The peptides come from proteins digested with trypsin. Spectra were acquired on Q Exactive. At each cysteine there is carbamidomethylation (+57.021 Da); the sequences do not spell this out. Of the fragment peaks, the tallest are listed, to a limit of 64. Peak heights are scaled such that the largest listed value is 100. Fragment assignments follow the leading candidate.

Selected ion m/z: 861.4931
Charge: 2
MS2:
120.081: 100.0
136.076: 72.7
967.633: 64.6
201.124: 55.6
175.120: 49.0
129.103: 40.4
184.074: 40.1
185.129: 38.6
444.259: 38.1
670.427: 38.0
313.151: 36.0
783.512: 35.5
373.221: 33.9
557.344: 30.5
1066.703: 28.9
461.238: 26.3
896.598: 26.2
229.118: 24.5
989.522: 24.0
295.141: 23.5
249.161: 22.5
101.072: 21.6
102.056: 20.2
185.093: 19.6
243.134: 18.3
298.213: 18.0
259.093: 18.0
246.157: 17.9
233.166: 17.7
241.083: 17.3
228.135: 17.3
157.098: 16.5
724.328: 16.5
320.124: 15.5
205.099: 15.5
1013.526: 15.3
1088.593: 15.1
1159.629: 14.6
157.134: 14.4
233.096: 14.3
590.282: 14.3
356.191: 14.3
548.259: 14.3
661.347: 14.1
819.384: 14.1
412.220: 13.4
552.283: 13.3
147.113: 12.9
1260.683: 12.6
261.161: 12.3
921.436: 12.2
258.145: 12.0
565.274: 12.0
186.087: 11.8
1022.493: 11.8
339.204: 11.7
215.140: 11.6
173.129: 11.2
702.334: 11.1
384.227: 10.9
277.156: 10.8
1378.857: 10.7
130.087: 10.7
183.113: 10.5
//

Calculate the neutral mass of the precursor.
1720.972 Da, i.e. (m/z − 1.00728) × 2.

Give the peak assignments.
| m/z | ion |
|---|---|
| 175.12 | y1 +R |
| 373.22 | y3 +PT |
| 444.26 | y4 +A |
| 557.34 | y5 +L |
| 670.43 | y6 +I |
| 783.51 | y7 +L |
| 896.60 | y8 +L |
| 967.63 | y9 +A |
| 1066.70 | y10 +V |
| 1378.86 | y13 +PSQ |
| 229.12 | b2 +DL |
| 356.19 | y3-NH3 |
| 201.12 | a2 |
| 295.14 | internal PSQ-H2O |
| 298.21 | internal ALL |
| 313.15 | internal PSQ |
| 412.22 | internal PSQV |
| 101.07 | immonium Q |

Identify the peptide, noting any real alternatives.
  DLDPSQVALLILAPTR	near certain

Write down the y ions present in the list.
y1, y3, y4, y5, y6, y7, y8, y9, y10 and y13.

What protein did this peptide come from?
ATP-dependent RNA helicase (NCU01104, Q7S806), residues 167 to 182.

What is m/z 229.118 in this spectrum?
Assignment for m/z 229.118: b2, i.e. the first 2 residues (DL), charge 1+.

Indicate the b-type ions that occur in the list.
b2.